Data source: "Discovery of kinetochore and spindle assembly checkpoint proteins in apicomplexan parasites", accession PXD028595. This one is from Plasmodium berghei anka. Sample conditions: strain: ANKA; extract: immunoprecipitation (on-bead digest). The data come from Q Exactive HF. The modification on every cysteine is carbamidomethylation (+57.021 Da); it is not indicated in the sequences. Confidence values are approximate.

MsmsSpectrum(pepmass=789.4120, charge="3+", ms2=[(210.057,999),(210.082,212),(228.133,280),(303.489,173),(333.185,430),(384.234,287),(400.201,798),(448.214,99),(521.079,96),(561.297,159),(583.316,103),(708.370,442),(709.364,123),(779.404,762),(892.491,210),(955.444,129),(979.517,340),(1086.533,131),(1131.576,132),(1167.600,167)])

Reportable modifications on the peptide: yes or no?
Yes (deamidation on N19).

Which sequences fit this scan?
LNINQTDSSLLSTSIAFIN[Deamidated]GTR (prob. 99%)

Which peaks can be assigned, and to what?
228.133,b(2)+
333.185,y(3)+
448.214,y(4)+
561.297,y(5)+
583.316,b(5)+
708.370,y(6)+
709.364,y(6)+ iso1
779.404,y(7)+
892.491,y(8)+
955.444,b(9)-H2O+
979.517,y(9)+
1086.533,b(10)+
1167.600,y(11)+

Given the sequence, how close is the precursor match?
The error is +0.7 ppm, given a calculated m/z of 789.4114.

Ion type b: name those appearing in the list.
b2, b5 and b10.

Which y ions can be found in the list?
y3, y4, y5, y6, y7, y8, y9 and y11.